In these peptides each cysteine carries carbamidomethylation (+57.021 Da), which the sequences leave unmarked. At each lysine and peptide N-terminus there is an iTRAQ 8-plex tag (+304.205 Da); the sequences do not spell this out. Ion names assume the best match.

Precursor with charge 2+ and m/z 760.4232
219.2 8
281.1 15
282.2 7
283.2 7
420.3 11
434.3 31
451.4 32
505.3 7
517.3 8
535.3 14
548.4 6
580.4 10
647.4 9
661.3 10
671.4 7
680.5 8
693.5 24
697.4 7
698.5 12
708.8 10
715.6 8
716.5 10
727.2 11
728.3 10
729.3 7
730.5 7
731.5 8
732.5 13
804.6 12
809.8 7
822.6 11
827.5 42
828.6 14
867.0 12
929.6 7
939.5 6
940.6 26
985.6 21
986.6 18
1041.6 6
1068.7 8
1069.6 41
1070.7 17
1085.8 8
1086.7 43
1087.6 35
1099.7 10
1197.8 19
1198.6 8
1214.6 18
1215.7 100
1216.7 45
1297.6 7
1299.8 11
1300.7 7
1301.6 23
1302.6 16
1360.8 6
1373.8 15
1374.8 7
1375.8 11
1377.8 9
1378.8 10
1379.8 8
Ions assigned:
1086.7 → y6
827.5 → b4
1069.6 → b6
1087.6 → y6 13C
451.4 → y1
434.3 → b1
940.6 → b5
693.5 → y3
985.6 → y5
1070.7 → b6 13C
828.6 → b4 13C
535.3 → b2
804.6 → y4-H2O
698.5 → b3
822.6 → y4
580.4 → y2
1068.7 → y6-H2O
517.3 → b2-H2O
680.5 → b3-H2O
1041.6 → a6
Call: ETYELEK, probability 99%
Theoretical neutral mass: 1518.8391 Da
Error: -4.8 ppm
Intensity explained: 42%
Bonds covered: 6 of 6
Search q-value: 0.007
Precursor neutral mass: 1518.832 Da
Order not fixed by the main ion series: none

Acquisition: The biological material was derived from Rattus rattus. The sample: material: INS-1E insulinoma cells; strain: INS-1E. The enzyme used for digestion was trypsin. The spectra come from LTQ Orbitrap Velos, and fragmentation was by CID. Fragment masses are of low resolution, good to about 0.5 m/z.